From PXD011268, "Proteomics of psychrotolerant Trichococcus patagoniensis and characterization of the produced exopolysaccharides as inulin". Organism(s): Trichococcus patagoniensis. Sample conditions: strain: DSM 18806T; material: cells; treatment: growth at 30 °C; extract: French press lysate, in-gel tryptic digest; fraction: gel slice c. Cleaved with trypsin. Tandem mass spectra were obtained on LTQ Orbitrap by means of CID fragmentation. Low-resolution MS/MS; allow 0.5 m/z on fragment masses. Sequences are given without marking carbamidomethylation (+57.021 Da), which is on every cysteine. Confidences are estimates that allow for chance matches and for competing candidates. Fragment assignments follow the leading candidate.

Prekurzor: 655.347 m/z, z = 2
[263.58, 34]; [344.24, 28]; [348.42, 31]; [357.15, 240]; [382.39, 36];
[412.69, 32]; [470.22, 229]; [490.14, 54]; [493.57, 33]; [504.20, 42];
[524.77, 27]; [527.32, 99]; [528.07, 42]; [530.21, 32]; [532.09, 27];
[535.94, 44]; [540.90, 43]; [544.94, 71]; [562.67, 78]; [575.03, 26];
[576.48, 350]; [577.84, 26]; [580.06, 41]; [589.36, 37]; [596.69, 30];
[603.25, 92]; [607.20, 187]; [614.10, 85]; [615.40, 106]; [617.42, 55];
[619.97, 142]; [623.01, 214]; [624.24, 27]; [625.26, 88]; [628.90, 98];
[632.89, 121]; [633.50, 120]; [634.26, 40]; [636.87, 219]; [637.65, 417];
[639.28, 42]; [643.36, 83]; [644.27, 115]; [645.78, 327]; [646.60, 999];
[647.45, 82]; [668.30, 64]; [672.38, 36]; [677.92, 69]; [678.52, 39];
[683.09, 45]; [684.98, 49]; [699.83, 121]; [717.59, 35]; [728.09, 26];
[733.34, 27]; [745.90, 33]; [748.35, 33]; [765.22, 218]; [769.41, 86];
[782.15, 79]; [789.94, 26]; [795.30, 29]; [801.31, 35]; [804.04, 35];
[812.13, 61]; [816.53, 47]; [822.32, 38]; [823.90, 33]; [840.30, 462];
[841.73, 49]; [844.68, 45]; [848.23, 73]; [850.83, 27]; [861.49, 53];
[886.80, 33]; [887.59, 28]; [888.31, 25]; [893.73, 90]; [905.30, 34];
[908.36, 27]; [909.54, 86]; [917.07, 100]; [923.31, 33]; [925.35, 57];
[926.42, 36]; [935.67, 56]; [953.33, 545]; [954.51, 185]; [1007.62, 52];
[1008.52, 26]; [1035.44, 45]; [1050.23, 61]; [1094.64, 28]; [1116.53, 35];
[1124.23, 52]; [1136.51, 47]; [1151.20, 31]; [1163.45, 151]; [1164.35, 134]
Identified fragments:
  357.15 y3
  470.22 y4
  607.20 y5
  765.22 y7
  576.48 y11²⁺
  619.97 y12²⁺
  840.30 b9
  953.33 b10
  1163.45 b12
  748.35 y7-NH3
  614.10 b7-H2O
  822.32 b9-H2O
  925.35 a10
  646.60 prec-H2O²⁺
  954.51 b10 isotope
  1164.35 b12 isotope
Best hit: ASGSNQSAHLPLK
Assignment confidence: confident
PTMs: none
Formula: C55H92N18O19
Calculated monoisotopic mass: 1308.6786 Da
Matched intensity: 43%
Cleavages seen: 7 of 12
Protein's organism: Trichococcus patagoniensis
Residues the ladder does not order: G3-Q6, S7-A8, P11-L12